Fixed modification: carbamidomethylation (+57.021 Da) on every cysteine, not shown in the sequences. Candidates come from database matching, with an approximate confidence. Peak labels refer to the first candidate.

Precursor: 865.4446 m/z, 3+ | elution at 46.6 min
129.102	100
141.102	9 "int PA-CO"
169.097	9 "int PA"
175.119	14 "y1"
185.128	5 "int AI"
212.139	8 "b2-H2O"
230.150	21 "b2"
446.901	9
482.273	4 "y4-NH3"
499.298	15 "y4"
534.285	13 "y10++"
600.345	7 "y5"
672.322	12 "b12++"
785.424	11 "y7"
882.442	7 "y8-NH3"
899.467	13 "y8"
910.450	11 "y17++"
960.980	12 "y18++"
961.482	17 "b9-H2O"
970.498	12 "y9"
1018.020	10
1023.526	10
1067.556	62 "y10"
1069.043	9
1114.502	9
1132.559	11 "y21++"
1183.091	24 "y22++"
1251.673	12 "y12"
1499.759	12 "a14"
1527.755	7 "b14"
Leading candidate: TKTETITGFQVDAIPANGQTPVQR with a sodium ion in place of a proton (+21.982 Da); the site is not settled (fairly confident)
Measured neutral mass: 2593.312 Da

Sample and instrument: The material is from Mus musculus. Sample details: strain: CD1; material: plasma; extract: heparin-bound fraction; health: normal pancreas. The proteins were cleaved with trypsin. Instrument for these spectra: Q Exactive.